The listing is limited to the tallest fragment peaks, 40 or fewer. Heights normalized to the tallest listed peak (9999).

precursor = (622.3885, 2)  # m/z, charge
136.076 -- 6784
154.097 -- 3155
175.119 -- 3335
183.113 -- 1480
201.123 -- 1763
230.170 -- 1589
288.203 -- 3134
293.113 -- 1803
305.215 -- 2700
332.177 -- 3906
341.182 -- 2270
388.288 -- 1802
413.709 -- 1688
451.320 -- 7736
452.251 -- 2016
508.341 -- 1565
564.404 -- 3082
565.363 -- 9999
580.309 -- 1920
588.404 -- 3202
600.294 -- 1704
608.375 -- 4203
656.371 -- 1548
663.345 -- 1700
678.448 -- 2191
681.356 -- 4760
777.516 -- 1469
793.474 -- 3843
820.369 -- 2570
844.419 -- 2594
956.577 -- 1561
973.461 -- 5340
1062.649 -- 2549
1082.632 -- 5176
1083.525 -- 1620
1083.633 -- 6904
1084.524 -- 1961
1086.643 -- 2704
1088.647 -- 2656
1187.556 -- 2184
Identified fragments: 175.119 = y1; 288.203 = y2; 305.215 = tag ion; 588.404 = b3; 656.371 = y6; 956.577 = b7
Peptide candidates:
- (+304.21)-ALVPAAEIR	tentative
Measured neutral mass: 1242.762 Da

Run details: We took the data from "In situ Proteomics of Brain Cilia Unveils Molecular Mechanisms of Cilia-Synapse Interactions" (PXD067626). Sample source (organism): Mus musculus. Conditions of this sample: extract: streptavidin-enriched biotinylated proteins; fraction: fraction 6. Protease used: trypsin. Fragmentation method: HCD.